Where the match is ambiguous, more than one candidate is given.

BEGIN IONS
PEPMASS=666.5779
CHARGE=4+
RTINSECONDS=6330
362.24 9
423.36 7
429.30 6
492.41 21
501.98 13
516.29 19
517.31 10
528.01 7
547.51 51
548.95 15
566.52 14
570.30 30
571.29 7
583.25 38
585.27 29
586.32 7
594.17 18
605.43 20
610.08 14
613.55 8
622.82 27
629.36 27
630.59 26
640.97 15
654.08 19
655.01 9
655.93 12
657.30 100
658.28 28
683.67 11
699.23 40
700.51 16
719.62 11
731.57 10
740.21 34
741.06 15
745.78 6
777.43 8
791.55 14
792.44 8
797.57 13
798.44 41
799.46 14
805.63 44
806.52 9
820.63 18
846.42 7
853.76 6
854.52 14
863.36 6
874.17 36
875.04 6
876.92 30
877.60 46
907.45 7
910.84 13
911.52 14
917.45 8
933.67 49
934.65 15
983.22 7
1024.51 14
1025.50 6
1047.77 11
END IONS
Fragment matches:
423.36 → y3
429.30 → b4
528.01 → b9++
547.51 → b15+++
570.30 → y4
571.29 → y4 M+1
583.25 → y15+++
655.93 → b18+++
657.30 → b6
658.28 → b6 M+1
699.23 → y5
719.62 → y12++
745.78 → y19+++
798.44 → y6
799.46 → y6 M+1
805.63 → y14++
820.63 → b15++
874.17 → y15++
876.92 → b16++
911.52 → y7
917.45 → b8
933.67 → b17++
983.22 → b18++
1024.51 → y8
1025.50 → y8 M+1
1047.77 → b19++
Possible identities: {"SGFHIDPYHGDRAADLLVEFFEK": "99%"}
Mods: none
Calculated monoisotopic mass: 2662.2816 Da
Precursor error: +0.3 ppm
Backbone bonds with an ion: 11 of 22

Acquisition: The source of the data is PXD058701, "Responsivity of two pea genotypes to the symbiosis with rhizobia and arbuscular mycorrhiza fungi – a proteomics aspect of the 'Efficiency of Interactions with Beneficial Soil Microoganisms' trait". The origin of the sample is Lathyrus oleraceus. Sample details: strain: k-3358 (low responsive); material: root; treatment: Rhizobium leguminosarum bv. viciae RCAM 1026 + arbuscular mycorrhizal fungi; time: 4 weeks growth; medium: non-sterile soil. The protein sample was treated with trypsin for digestion. Fragmentation by CID; spectra measured on LTQ Orbitrap. Low-resolution MS/MS; allow 0.5 m/z on fragment masses.